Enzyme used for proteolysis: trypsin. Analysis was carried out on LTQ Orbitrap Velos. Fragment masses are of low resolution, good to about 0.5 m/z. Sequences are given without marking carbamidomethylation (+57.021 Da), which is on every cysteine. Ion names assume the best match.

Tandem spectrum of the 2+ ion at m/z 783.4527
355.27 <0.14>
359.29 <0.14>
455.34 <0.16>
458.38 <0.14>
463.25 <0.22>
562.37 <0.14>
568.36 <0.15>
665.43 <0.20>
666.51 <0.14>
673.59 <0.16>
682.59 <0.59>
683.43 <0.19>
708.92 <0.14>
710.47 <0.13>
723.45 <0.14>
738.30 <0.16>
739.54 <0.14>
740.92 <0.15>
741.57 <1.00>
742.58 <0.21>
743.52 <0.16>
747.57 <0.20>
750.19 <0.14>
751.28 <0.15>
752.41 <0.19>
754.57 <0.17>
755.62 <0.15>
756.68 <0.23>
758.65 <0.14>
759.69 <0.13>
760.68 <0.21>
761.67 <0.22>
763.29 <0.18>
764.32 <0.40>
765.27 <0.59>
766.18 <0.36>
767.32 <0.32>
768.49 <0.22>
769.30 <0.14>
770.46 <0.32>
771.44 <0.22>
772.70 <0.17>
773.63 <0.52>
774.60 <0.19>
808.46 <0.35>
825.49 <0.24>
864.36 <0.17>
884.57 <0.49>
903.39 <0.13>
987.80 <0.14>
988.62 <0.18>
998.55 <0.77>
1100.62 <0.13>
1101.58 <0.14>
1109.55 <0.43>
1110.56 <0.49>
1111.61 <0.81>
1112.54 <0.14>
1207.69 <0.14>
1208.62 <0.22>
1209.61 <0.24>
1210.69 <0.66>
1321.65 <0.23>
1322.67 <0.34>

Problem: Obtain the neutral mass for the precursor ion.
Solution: From (m/z − 1.00728) × 2 we get 1564.891 Da.

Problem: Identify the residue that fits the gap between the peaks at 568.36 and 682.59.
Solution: For a gap of 114.23, the match is asparagine (N), with residue mass 114.04.

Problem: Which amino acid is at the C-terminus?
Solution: Arginine, written R.

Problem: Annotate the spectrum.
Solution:
359.29,y(3)
458.38,y(4)
741.57,y(7)
884.57,y(8)
998.55,y(9)
1111.61,y(10)
1210.69,y(11)
455.34,b(5)
568.36,b(6)
682.59,b(7)
825.49,b(8)
1207.69,b(12)
723.45,y(7)-H2O
665.43,b(7)-NH3
808.46,b(8)-NH3
683.43,b(7) M+1
742.58,y(7) M+1
1112.54,y(10) M+1

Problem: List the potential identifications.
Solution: GQGIVLNE(+14.02)PSVVAIR 90%